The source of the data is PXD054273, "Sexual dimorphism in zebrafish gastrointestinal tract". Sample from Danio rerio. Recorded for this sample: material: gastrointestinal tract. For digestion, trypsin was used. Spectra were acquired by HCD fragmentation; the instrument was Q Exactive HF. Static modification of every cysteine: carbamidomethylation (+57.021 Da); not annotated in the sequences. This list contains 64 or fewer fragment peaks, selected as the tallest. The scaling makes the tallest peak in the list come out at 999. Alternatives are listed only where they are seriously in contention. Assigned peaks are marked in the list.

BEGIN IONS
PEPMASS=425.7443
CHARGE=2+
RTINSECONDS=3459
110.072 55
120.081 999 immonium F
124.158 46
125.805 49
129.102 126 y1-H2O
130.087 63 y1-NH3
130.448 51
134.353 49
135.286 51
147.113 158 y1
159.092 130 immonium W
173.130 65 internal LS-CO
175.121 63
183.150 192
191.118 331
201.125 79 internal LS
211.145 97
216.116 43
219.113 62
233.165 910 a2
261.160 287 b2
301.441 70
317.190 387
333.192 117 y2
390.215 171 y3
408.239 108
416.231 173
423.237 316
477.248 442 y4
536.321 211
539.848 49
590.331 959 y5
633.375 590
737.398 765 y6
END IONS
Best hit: IFLSGWK - secure, 99%
Modifications: none | Monoisotopic mass: 849.4749 Da | Precursor error: -1.0 ppm | Backbone bonds with an ion: 6 of 6 | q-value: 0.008 | Protein match: Indoleamine 2,3-dioxygenase 1 (ido1, A2Q0R5) | Protein positions: 234-240 | Species: Danio rerio